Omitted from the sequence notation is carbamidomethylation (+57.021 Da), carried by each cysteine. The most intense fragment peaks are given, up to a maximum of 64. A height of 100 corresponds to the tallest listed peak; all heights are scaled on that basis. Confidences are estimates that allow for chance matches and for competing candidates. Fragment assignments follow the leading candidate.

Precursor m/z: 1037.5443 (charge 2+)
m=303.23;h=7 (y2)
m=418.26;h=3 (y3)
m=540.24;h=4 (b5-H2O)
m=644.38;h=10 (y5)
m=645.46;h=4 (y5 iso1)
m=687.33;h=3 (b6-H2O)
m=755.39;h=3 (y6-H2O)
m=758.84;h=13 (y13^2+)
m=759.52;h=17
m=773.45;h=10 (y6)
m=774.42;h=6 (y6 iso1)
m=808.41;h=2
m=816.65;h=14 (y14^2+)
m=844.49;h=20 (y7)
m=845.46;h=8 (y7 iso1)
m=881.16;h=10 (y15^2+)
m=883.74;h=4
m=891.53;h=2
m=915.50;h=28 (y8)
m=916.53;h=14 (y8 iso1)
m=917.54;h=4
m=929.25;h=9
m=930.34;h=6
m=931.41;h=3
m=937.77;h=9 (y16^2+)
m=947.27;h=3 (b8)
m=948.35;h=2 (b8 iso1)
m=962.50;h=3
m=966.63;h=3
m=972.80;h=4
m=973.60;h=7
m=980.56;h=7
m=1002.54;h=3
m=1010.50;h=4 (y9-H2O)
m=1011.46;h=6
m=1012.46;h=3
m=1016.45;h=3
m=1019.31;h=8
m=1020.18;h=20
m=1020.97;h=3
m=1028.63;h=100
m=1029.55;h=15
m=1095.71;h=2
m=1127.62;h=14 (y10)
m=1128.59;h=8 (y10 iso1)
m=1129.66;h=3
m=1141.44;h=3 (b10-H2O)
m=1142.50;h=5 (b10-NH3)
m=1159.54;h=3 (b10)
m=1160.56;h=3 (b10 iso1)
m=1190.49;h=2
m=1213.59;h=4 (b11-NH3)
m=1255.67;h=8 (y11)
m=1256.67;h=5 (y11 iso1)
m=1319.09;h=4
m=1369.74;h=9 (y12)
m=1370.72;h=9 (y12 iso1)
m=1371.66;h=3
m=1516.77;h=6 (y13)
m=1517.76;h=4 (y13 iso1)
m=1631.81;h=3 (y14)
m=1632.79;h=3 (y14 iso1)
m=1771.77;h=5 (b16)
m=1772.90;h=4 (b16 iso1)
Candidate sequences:
* EALEDFNQVLAAELLDKR, probability 99%
Bonds covered: 13 of 17 | Observed mass: 2073.074 Da | Residues the ladder does not order: E1-A2, V9-L10, K17-R18

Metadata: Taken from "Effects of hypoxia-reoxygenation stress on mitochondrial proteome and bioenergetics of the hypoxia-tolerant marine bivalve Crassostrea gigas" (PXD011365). The biological material was derived from Magallana gigas. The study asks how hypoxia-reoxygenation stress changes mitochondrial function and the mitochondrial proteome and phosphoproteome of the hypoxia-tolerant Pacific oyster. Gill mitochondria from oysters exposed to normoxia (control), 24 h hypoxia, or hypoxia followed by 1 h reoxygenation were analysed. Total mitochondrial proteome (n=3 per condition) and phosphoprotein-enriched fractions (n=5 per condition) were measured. Experimental condition: material: gill mitochondria; extract: phosphoprotein-enriched mitochondrial proteins. Enzymatic digestion was performed using trypsin. Fragment m/z values are accurate only to about 0.5.